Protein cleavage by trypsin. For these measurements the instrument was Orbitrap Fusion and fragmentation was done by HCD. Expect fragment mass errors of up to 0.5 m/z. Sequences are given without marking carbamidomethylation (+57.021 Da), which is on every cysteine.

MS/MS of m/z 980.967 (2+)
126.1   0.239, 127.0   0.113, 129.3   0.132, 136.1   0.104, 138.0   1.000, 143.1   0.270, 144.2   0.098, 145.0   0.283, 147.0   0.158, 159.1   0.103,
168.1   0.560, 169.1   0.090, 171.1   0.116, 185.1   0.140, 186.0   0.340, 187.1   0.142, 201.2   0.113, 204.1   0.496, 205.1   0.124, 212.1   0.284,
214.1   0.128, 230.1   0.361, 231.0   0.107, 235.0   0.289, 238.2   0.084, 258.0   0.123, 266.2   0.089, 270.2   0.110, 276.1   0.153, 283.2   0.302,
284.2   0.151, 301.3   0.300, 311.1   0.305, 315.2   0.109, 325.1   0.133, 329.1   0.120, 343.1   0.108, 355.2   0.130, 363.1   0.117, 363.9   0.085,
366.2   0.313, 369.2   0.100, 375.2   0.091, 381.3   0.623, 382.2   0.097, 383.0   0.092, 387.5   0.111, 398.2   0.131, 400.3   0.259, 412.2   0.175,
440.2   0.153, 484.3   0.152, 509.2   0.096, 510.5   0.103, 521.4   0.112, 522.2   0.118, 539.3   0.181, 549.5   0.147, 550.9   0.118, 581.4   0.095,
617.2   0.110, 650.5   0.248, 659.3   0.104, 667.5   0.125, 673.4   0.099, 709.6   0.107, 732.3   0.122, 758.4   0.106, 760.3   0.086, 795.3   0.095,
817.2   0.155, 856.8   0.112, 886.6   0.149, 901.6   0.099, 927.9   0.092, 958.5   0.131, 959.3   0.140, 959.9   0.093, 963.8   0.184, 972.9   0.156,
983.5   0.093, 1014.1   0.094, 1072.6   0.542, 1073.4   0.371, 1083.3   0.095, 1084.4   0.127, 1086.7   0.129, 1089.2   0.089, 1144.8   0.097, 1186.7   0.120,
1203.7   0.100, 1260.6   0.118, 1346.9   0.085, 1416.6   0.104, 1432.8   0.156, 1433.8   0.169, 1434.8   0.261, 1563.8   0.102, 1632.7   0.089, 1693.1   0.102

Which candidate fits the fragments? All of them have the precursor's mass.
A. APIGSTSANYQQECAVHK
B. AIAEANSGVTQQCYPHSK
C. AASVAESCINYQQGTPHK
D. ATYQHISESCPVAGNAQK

Answer: C (AASVAESCINYQQGTPHK). Matching the b and y ions to the spectrum gives 6 for A, 2 for B, 16 for C and 2 for D.

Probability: 0.99
Peak identities: imm Y at 136.1, b2 at 143.1, b3-H2O at 212.1, b3 at 230.1, y2-H2O at 266.2, y2 at 284.2, a4 at 301.3, b4-H2O at 311.1, b4 at 329.1, y3-H2O at 363.1, y3 at 381.3, b5 at 400.3, y5 at 539.3, y6 at 667.5, y11^2 at 673.4, b8-H2O at 758.4, y8 at 958.5, y9 at 1072.6, y9 isotope at 1073.4, y12 at 1432.8, y12 isotope at 1433.8, b15-NH3 at 1563.8, y14 at 1632.7